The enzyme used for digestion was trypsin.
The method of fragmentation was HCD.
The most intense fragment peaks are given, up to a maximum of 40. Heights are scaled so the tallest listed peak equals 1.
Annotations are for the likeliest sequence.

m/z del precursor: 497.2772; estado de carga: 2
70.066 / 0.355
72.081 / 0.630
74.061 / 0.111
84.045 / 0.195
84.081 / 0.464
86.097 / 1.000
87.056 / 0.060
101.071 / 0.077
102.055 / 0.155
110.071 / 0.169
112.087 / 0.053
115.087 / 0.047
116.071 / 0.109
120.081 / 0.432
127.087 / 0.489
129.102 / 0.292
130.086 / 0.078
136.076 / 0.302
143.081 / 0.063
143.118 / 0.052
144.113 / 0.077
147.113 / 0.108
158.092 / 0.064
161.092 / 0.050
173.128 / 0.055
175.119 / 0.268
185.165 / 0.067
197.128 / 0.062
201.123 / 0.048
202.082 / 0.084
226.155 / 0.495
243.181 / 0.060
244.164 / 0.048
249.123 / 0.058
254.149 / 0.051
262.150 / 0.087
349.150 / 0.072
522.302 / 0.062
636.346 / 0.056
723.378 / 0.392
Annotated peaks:
* 72.08 = immonium V
* 86.10 = immonium L/I
* 87.06 = immonium N
* 112.09 = immonium R-NH3
* 120.08 = immonium F
* 144.11 = a(1)
* 158.09 = y(1)-NH3
* 173.13 = int LS-CO
* 175.12 = y(1)
* 201.12 = int LS
* 202.08 = int SN
* 243.18 = a(2)
* 254.15 = b(2)-NH3
* 262.15 = y(2)
* 349.15 = int SNF
* 522.30 = y(4)
* 636.35 = y(5)
* 723.38 = y(6)
Assignment: K[+43.0058]VSNFLSR [uncertain, 60%]; [+43.0058]-KVSNFLSR [outside chance, 5%]; anything else [outside chance, 35%]
Observed mass: 992.540 Da